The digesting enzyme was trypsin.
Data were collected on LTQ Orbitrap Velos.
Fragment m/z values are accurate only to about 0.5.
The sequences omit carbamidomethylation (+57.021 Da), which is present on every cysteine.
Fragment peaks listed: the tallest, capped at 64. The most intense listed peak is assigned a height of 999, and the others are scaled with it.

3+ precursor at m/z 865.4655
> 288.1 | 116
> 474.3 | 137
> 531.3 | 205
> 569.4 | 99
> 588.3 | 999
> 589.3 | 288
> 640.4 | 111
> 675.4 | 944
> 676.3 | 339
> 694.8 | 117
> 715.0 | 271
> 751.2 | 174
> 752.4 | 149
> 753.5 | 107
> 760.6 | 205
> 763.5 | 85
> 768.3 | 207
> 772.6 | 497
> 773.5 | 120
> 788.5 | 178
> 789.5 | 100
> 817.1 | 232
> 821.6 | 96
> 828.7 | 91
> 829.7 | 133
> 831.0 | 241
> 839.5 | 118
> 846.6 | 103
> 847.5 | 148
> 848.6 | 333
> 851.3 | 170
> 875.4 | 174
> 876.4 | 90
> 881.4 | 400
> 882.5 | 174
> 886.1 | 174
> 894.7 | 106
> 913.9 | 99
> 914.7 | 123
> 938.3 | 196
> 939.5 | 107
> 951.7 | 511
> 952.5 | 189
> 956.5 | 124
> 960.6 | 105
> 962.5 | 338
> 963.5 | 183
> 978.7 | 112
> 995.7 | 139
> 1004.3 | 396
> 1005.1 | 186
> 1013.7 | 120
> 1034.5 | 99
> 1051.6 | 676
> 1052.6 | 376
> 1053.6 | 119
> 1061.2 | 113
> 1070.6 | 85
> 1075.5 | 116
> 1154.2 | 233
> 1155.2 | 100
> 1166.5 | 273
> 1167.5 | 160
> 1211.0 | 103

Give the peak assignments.
mz,ion
288.1,y2
474.3,y3
531.3,y4
569.4,b5
588.3,y5
589.3,y5 M+1
640.4,b6
675.4,y6
676.3,y6 M+1
715.0,y14^2
760.6,b15^2
772.6,y15^2
788.5,y7
789.5,y7 M+1
817.1,b16^2
875.4,y8
876.4,y8 M+1
881.4,b8
882.5,b8 M+1
913.9,y18^2
951.7,b19-H2O^2
960.6,b19^2
962.5,y9
963.5,y9 M+1
1004.3,b20^2
1013.7,y20^2
1034.5,b10-NH3
1051.6,b10
1052.6,b10 M+1
1061.2,b22^2 or y21-H2O^2
1070.6,y21^2
1075.5,y10
1154.2,b23^2

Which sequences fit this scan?
INEVLAQLGLDPNAALSSLSGGWLR
Confidence: near certain
Lower-ranked matches: none

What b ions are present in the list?
b5, b6, b8, b10, b15, b16, b19, b20 and b23.

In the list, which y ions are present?
y2, y3, y4, y5, y6, y7, y8, y9, y10, y14, y15, y18, y20 and y21.

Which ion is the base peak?
For m/z 588.3, the assignment is y5: the last 5 residues (GGWLR), charge 1+.

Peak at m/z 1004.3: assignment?
The ion at m/z 1004.3 is b20^2, corresponding to the first 20 residues (INEVLAQLGLDPNAALSSLS), charge 2+.